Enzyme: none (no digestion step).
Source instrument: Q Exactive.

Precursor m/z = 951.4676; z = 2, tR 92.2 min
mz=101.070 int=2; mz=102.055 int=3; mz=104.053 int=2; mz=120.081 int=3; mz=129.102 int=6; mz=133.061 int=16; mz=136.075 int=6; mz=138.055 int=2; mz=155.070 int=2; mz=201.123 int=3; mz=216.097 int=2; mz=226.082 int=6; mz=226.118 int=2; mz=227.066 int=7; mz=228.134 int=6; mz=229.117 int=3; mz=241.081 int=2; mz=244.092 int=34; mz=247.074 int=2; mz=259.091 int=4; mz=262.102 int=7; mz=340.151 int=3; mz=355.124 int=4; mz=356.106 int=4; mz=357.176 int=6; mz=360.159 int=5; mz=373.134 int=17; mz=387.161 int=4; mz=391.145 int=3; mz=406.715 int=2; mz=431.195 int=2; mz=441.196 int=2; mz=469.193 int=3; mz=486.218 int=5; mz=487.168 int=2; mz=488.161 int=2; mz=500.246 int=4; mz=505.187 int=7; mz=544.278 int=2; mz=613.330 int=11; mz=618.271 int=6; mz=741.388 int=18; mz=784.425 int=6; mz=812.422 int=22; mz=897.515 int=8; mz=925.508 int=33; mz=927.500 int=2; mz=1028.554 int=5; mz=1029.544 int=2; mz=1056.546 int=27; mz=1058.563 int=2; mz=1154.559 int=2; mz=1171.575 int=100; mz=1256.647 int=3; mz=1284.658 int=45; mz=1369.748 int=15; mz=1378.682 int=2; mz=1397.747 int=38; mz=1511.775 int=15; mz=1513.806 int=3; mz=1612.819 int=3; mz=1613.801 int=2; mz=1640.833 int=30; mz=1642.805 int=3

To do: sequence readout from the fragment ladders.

The 2+ precursor ion, m/z 951.4676, has neutral mass 1900.921 Da.

Beginning at water plus a proton (19.018), read the y ions from the C-terminus:
y1 133.061: +114.043 = N
y2 262.102: +129.041 = E
y3 391.145: +129.043 = E
y4 505.187: +114.042 = N
y5 618.271: +113.084 = L/I
Last y ion to MH+: 1283.66 = a gap, left open

Starting from a proton (1.007), the b series reads from the N-terminus:
b? 387.161: +386.154 = a gap, left open
b? 500.246: +113.085 = L/I
b? 613.330: +113.084 = L/I
b? 741.388: +128.058 = Q
b? 812.422: +71.034 = A
b? 925.508: +113.086 = L/I
b? 1056.546: +131.038 = M
b? 1171.575: +115.029 = D
b? 1284.658: +113.083 = L/I
b? 1397.747: +113.089 = L/I
b? 1511.775: +114.028 = N
b? 1640.833: +129.058 = E
Step from the last b ion to MH+ less water: 243.08 = maybe D + Q, or E + N, or G + W; order not shown

From these steps alone: [386.154 Da]LLQALMDLLNEEN. L stands for leucine or isoleucine, which have the same mass.

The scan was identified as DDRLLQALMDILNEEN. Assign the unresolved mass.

DDR weighs 386.155, for the gap of 386.154.
Its calculated mass is 1900.920 Da, and the precursor gives 1900.921.

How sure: very high
Fragment matches: 133.061: y(1) | 262.102: y(2) | 391.145: y(3) | 505.187: y(4) | 618.271: y(5) | 387.161: b(3) | 500.246: b(4) | 613.330: b(5) | 741.388: b(6) | 812.422: b(7) | 925.508: b(8) | 1056.546: b(9) | 1171.575: b(10) | 1284.658: b(11) | 1397.747: b(12) | 1511.775: b(13) | 1640.833: b(14) | 244.092: y(2)-H2O | 373.134: y(3)-H2O | 488.161: y(4)-NH3 | 784.425: a(7) | 897.515: a(8) | 1028.554: a(9) | 1369.748: a(12) | 201.123: int DI-CO | 228.134: int LN | 229.117: int DI | 241.081: int EE-H2O | 247.074: int MD | 259.091: int EE | 357.176: int LNE | 360.159: int LMD | 431.195: int ALMD | 486.218: int LNEE | 101.070: imm Q | 102.055: imm E | 104.053: imm M